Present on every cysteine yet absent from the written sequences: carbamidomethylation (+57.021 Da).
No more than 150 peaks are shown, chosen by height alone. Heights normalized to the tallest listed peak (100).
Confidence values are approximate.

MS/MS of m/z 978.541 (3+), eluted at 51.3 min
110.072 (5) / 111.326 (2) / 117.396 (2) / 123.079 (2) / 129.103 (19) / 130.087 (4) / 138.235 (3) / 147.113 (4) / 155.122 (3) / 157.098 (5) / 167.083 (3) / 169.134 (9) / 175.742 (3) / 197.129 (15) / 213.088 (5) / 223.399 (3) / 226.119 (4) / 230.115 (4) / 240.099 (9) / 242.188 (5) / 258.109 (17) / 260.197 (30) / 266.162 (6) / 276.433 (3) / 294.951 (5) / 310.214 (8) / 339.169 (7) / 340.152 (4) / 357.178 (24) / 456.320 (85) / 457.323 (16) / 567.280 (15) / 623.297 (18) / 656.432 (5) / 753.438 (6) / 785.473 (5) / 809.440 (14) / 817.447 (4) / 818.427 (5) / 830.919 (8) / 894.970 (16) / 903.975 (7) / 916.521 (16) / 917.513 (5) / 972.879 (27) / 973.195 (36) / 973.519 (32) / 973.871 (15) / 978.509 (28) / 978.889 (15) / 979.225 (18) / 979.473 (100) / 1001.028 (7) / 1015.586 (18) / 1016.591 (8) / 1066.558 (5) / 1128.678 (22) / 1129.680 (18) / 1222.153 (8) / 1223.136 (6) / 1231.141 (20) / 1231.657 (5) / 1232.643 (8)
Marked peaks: 147.11 y(1) +K, 260.20 y(2) +L, 456.32 y(4) +PV, 656.43 y(6) +TV, 785.47 y(7) +E, 916.52 y(8) +M, 1015.59 y(9) +V, 1128.68 y(10) +I, 258.11 b(2) +QE, 357.18 b(3) +V, 129.10 y(1)-H2O, 130.09 y(1)-NH3, 242.19 y(2)-H2O, 817.45 y(14)-NH3²⁺, 240.10 b(2)-H2O, 339.17 b(3)-H2O, 340.15 b(3)-NH3, 567.28 b(5)-H2O, 809.44 b(7)-NH3, 830.92 b(14)-NH3²⁺, 894.97 b(15)-NH3²⁺, 1001.03 b(17)-NH3²⁺, 1066.56 b(18)-NH3²⁺, 1231.14 b(21)-NH3²⁺, 230.12 a(2), 169.13 internal VP-CO, 197.13 internal VP, 266.16 internal HK, 310.21 internal PVL, 110.07 immonium H, 457.32 y(4) 13C, 1016.59 y(9) 13C, 1129.68 y(10) 13C
Peptide candidates: {"QEVIDKLKEEAEQHKIVMETVPVLK": "90%"}
Mods: none; Intensity explained: 54%; Bonds covered: 10 of 24; Measured neutral mass: 2932.601 Da; Residues the ladder does not order: Q1-E2, I4-K15, T20-V21, P22-V23

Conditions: The analysed material came from Homo sapiens. Protein cleavage by trypsin. Fragmentation mode: HCD.